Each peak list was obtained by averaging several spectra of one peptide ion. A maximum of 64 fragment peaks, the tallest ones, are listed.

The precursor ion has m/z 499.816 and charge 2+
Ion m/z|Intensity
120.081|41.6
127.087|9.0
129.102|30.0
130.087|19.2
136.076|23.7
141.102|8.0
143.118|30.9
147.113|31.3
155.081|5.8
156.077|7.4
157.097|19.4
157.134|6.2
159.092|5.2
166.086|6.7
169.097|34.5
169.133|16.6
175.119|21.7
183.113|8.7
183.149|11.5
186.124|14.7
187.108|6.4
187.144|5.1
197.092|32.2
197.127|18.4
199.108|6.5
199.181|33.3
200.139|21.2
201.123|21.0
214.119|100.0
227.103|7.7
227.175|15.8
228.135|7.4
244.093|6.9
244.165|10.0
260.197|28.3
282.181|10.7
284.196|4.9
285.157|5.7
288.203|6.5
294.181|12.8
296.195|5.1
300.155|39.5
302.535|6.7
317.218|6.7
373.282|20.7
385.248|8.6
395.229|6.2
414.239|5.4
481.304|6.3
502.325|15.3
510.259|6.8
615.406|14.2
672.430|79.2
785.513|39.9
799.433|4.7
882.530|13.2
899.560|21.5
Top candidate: VNIGLEILK [almost certain]
Chemical formula: C46H83N11O13; Monoisotopic mass: 997.6172 Da; Source protein: Transaldolase B (talB, P0A870); Protein positions: 79-87; Species: Escherichia coli
What each peak is:
214.12 b2
672.43 y6
785.51 y7
300.16 GLE internal
199.18 IL-CO internal
197.09 b2-NH3
147.11 y1
129.10 y1-H2O
260.20 y2
899.56 y8
200.14 NI-CO internal
373.28 y3
130.09 y1-NH3
227.18 IL internal
502.33 y4
186.12 a2
615.41 y5
882.53 y8-NH3
228.14 NI internal
285.16 NIG internal
284.20 IGL internal

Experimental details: The sample derives from Escherichia coli. Fragmentation used: HCD.